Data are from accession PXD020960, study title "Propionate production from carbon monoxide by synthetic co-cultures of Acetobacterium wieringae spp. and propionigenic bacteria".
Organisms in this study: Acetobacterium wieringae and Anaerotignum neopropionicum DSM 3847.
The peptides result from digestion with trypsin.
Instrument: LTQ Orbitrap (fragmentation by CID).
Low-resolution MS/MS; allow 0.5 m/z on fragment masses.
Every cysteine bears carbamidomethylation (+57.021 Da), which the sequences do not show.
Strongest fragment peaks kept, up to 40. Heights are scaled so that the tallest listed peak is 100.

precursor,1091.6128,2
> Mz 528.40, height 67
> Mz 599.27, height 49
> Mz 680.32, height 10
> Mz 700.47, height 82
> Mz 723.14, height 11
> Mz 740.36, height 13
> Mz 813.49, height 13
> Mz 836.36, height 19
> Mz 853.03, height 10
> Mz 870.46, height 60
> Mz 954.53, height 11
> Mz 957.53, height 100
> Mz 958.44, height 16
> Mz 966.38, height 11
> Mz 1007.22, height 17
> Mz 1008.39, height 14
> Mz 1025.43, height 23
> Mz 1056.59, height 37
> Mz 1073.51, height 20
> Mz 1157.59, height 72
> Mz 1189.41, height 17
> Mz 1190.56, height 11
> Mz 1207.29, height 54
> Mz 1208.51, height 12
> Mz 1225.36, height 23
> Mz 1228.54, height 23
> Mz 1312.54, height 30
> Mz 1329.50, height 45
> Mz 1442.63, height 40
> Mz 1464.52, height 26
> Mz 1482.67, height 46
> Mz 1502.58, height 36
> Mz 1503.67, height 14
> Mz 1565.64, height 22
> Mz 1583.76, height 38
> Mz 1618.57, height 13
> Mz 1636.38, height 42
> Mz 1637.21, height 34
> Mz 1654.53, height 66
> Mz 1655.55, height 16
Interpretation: AVVNENIITATVSGITAPNGIK
Conf.: 0.99
Mods: none; Formula: C95H164N26O32; Calculated mass: 2181.2005 Da; Precursor error: +4.8 ppm; Cleavages seen: 11 of 21; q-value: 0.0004; Protein match: MurNAc-LAA domain-containing protein (FXB42_04285, A0A5D0WT33); Observed mass: 2181.211 Da; Order taken from the database: A1-I7, P18-K22
Assignments:
m/z 528.40: y5
m/z 599.27: y6
m/z 700.47: y7
m/z 813.49: y8
m/z 870.46: y9
m/z 957.53: y10
m/z 1056.59: y11
m/z 1157.59: y12
m/z 1228.54: y13
m/z 1329.50: y14
m/z 1442.63: y15
m/z 740.36: b7
m/z 954.53: b9
m/z 1025.43: b10
m/z 1225.36: b12
m/z 1312.54: b13
m/z 1482.67: b15
m/z 1583.76: b16
m/z 723.14: b7-NH3
m/z 836.36: b8-NH3
m/z 1464.52: b15-H2O
m/z 1565.64: b16-H2O
m/z 958.44: y10 isotope